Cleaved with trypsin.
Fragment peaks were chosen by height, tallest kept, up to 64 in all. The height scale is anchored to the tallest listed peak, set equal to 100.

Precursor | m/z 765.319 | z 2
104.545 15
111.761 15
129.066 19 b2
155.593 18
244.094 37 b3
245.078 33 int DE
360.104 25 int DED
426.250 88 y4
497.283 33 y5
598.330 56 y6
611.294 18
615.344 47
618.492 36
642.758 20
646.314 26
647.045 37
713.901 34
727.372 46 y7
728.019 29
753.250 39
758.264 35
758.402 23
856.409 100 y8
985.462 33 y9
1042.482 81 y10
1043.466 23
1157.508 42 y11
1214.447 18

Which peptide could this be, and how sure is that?
GADEDGEEETAPGPR
Chance of being right: 99%

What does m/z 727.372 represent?
m/z 727.372 is identified as y7, representing the last 7 residues (ETAPGPR), charge 1+.

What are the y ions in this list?
y4, y5, y6, y7, y8, y9, y10 and y11.

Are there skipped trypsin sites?
Count: 0.